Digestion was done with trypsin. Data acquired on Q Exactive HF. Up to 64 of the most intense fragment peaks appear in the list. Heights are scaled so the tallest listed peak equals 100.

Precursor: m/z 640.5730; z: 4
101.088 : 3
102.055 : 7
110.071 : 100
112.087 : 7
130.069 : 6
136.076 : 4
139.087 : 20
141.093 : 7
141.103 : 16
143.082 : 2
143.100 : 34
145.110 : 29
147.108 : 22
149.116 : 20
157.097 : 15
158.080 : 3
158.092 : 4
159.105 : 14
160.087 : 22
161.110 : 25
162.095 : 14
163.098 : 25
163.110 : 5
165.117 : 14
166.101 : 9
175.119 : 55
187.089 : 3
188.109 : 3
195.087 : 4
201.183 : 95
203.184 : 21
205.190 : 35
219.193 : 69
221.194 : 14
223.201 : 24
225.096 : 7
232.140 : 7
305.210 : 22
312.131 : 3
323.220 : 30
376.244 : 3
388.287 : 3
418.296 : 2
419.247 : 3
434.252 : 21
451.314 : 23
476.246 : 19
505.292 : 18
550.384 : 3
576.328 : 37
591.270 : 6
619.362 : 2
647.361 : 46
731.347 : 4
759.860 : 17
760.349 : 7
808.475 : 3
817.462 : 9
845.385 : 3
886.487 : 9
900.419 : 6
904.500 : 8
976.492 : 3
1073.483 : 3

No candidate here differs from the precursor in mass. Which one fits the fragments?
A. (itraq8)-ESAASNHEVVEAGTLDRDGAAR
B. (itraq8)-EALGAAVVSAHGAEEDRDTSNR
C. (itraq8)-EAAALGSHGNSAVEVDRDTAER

Choice C ((itraq8)-EAAALGSHGNSAVEVDRDTAER).

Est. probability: 99%
Peak identities:
  110.071 imm H
  175.119 y1
  647.361 b4
  576.328 b3
  305.210 tag ion
  434.252 b1
  476.246 y4
  505.292 b2
  759.860 y14(2+)
  817.462 b6
  886.487 b7-H2O
  904.500 b7
  102.055 imm E
  112.087 imm R-NH3
  591.270 y5
  900.419 y17(2+)
  158.092 y1-NH3
  731.347 y13(2+)
  976.492 b17-NH3(2+)
  845.385 y7-NH3
  1073.483 y9-NH3